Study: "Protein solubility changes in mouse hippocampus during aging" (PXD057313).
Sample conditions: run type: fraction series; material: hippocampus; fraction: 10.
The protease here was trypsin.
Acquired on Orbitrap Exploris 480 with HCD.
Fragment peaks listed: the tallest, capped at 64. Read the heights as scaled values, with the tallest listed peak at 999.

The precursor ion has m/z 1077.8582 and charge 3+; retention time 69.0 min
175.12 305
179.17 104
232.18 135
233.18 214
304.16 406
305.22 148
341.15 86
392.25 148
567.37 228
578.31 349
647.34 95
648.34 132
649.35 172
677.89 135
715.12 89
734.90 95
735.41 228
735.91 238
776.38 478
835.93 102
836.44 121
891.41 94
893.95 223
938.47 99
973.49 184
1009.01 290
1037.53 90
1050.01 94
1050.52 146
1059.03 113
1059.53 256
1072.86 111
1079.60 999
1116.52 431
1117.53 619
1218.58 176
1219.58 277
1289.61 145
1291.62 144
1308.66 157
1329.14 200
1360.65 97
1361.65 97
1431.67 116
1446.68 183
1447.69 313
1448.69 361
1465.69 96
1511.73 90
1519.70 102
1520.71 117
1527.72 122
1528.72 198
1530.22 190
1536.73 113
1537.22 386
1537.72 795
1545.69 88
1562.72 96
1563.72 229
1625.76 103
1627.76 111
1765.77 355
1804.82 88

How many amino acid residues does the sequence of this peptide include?
25 residues.

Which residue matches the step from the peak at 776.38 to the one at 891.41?
The match is aspartate (D): gap 115.03, residue mass 115.03.

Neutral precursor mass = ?
3230.553 Da, found by subtracting 1.00728 from the m/z and multiplying the difference by 3.

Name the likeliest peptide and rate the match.
[+304.2071]-SADAGSQK[+304.2071]DSDDSAATPQDETIEER, 0.99

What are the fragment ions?
y1 +R 175.12; y2 +E 304.16; y5 +TIE 647.34; y6 +E 776.38; y7 +D 891.41; y9 +PQ 1116.52; y13 1446.68; b1 +[+304.2071]-S 392.25; b3 +AD 578.31; b4 +A 649.35; b9^2 734.90; b11^2 +SD 835.93; b16-NH3^2 1050.01; b19-H2O^2 1219.58; b24-NH3^2 1520.71; PQD internal 341.15; tag ion 305.22; b11^2+i 836.44; b16-NH3^2+i 1050.52; y13+i 1447.69; y13+2i 1448.69

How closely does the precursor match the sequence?
That is an error of +6.8 ppm, since the calculated m/z is 1077.8509.

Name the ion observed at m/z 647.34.
m/z 647.34 corresponds to y5, i.e. the last 5 residues (TIEER), charge 1+.